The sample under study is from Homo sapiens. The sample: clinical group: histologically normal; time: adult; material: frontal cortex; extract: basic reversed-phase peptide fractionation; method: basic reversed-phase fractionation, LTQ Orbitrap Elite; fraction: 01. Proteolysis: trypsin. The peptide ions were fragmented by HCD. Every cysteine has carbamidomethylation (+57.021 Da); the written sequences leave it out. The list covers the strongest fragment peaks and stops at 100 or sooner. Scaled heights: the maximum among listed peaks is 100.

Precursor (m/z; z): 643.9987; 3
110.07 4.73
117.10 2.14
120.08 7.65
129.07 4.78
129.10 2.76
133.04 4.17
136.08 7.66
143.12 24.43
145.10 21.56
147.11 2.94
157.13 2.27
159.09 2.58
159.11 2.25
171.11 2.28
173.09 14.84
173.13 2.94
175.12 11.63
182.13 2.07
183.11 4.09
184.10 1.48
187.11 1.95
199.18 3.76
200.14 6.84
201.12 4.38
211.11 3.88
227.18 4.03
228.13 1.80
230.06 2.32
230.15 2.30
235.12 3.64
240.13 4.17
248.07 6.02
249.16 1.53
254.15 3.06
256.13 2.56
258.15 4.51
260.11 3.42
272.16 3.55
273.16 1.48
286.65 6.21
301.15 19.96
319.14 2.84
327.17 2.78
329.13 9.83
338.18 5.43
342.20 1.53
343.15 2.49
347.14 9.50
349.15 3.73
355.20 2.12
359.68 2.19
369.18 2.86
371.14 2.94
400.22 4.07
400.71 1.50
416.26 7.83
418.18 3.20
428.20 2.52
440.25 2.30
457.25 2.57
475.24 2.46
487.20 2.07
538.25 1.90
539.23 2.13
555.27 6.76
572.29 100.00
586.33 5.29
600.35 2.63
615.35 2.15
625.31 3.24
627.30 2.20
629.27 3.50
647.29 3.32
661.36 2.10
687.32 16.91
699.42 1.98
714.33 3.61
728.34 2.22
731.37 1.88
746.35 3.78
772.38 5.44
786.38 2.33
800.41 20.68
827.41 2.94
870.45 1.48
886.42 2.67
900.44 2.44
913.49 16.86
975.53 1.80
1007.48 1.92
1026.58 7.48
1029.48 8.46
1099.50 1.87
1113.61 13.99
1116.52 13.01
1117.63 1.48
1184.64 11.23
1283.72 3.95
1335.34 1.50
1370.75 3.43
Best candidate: TAQVCSVASLLLDPHYR [99%]
Molecular formula: C84H136N24O26S
Theoretical neutral mass: 1928.9778 Da
Intensity explained: 74%
Cleavages seen: 15 of 16
Protein: Phosphatidylinositol-3-phosphate phosphatase MTMR7 (MTMR7, Q9Y216)
Organism: Homo sapiens
Neutral mass: 1928.974 Da
Stretches of unproven order: T1-A2
Annotation: 110.07 H immonium; 133.04 C(cam) immonium; 136.08 Y immonium; 143.12 internal VA-CO; 145.10 a2; 159.11 internal SV-CO; 171.11 internal VA; 173.09 b2; 173.13 internal SL-CO; 175.12 y1; 183.11 internal SL-H2O; 187.11 internal SV; 199.18 internal LL-CO; 200.14 internal QV-CO; 201.12 internal SL; 227.18 internal LL; 228.13 internal QV; 230.06 internal CS-H2O; 235.12 internal PH; 240.13 internal SVA-H2O; 248.07 internal CS; 254.15 internal ASL-H2O; 258.15 internal SVA; 260.11 internal VC; 272.16 internal ASL; 273.16 a3; 286.65 y4²⁺; 301.15 b3; 329.13 internal VCS-H2O; 338.18 y2; 342.20 internal LLD; 347.14 internal VCS; 400.22 b4; 400.71 y6²⁺; 418.18 internal CSVA; 457.25 y7²⁺; 475.24 y3; 555.27 y4-NH3; 572.29 y4; 629.27 b6-H2O; 647.29 b6; 687.32 y5; 728.34 b7-H2O; 746.35 b7; 800.41 y6; 870.45 y15-H2O²⁺; 913.49 y7; 1026.58 y8; 1113.61 y9; 1184.64 y10; 1283.72 y11; 1370.75 y12